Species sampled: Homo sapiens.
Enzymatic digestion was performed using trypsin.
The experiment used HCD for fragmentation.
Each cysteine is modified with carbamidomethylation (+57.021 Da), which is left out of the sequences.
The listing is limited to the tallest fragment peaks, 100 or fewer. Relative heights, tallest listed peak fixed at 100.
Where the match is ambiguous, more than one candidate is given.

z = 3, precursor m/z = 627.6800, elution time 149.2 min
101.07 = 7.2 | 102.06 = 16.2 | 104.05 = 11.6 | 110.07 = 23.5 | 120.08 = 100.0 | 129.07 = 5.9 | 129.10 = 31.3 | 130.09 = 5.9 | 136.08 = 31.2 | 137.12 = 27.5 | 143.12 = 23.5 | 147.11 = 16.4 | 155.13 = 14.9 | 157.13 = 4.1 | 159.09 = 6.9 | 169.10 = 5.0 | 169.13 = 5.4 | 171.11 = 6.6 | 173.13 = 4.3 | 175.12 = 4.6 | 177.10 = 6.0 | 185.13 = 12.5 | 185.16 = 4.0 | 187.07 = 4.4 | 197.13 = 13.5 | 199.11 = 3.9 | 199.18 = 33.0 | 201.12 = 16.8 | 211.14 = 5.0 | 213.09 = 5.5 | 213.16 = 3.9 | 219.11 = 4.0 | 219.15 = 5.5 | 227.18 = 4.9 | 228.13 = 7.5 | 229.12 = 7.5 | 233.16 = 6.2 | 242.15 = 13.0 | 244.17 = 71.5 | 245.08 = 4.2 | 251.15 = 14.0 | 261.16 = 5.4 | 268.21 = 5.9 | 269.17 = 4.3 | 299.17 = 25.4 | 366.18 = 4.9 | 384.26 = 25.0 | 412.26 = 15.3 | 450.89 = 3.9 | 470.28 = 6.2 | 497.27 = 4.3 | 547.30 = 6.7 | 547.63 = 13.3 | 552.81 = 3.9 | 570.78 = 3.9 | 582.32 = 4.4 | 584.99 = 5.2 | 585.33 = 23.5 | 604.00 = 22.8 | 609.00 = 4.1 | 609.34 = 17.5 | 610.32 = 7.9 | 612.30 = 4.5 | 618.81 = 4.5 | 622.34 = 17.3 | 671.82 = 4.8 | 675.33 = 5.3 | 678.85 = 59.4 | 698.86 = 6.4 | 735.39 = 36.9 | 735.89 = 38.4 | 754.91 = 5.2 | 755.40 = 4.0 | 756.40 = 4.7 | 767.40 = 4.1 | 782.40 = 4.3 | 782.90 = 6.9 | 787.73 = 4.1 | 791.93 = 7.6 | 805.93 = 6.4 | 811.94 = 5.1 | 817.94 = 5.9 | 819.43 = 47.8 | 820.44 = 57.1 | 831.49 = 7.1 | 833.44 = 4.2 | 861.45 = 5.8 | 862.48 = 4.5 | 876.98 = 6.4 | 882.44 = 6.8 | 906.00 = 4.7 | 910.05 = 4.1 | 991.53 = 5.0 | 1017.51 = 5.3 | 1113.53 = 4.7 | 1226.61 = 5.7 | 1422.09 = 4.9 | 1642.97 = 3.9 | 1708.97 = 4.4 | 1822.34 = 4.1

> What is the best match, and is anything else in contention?
  AGLGILHDIEGIRYEPK - 99%

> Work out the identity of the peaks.
101.07: a2, 102.06: immonium E, 110.07: immonium H, 129.07: b2, 129.10: y1-H2O, 130.09: y1-NH3, 136.08: immonium Y, 147.11: y1, 228.13: internal-GLG, 242.15: b3, 244.17: y2, 299.17: b4, 366.18: internal-LHD, 384.26: a5, 412.26: b5, 547.30: y14+++, 552.81: y9++, 584.99: y15+++, 604.00: y16+++, 610.32: y10++, 678.85: y11++, 735.39: y12++, 735.89: y12++ 13C, 754.91: b14++, 791.93: y13++, 811.94: y14-NH3++, 819.43: b15++, 820.44: y14++, 862.48: y7, 876.98: y15++, 991.53: y8